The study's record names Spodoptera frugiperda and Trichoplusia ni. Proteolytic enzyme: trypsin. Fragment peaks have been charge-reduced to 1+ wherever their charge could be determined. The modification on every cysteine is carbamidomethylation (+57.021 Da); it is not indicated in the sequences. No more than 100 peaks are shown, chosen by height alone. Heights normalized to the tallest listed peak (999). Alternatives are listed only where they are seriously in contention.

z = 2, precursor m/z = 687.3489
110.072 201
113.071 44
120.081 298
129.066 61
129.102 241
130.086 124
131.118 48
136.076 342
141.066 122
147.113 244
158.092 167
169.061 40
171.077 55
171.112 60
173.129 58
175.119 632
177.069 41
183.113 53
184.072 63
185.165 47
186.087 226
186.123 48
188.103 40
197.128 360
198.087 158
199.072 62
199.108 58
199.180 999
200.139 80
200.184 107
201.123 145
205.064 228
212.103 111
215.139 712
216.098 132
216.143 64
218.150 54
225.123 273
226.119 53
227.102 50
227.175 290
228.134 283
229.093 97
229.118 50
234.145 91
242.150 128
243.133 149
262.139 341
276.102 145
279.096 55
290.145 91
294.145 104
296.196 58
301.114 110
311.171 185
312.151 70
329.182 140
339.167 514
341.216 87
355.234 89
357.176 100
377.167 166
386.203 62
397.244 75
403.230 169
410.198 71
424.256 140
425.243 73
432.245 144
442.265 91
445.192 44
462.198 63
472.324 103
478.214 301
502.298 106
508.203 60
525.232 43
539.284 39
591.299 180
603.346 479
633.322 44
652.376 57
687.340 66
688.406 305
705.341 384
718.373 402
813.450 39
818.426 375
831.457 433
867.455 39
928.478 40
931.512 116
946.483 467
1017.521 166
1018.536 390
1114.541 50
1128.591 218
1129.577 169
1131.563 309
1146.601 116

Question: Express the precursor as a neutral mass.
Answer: 1372.683 Da, where the mass equals 2 times (m/z − 1.00728).

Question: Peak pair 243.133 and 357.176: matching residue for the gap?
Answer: The interval measures 114.043 and matches asparagine (N), residue mass 114.043.

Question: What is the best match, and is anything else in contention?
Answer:
1) ELNADLDTVLDR	very high, 99%

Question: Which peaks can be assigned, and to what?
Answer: y1 (175.119), y2 (290.145), y3 (403.230), y4 (502.298), y5 (603.346), y6 (718.373), y7 (831.457), y8 (946.483), y9 (1017.521), y10 (1131.563), b2 (243.133), b3 (357.176), y1-NH3 (158.092), y3-NH3 (386.203), y7-H2O (813.450), y8-H2O (928.478), y10-NH3 (1114.541), b2-H2O (225.123), b3-H2O (339.167), b5-H2O (525.232), a2 (215.139), a3 (329.182), internal-NAD (301.114), internal-DLDT (445.192), a2 M+1 (216.143)